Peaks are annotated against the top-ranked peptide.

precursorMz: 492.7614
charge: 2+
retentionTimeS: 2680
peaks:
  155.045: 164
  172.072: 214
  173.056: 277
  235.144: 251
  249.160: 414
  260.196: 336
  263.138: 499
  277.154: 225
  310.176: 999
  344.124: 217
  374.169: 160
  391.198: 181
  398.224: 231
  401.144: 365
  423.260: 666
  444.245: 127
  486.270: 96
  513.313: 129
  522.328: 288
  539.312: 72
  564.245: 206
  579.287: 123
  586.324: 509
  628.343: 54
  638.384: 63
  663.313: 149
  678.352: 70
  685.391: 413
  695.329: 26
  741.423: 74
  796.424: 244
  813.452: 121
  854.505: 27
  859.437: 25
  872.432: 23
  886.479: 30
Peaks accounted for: 155.045 = b2-NH3+, 172.072 = b2+, 260.196 = y2+, 391.198 = int QYV, 423.260 = y3+, 522.328 = y4+, 685.391 = y5+, 796.424 = y6-NH3+, 813.452 = y6+
ID: GNQYVYLK
Confidence: 0.99
Molecular formula: C46H69N11O13; Explained intensity: 33%; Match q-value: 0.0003; Observed mass: 983.508 Da; Order not shown by the fragments: G1-N2, L7-K8

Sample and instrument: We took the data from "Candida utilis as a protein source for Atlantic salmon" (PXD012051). The sample was obtained from Salmo salar. Sample details: material: blood plasma. Enzymatic digestion was performed using trypsin. Mass spectrometer used: Q Exactive.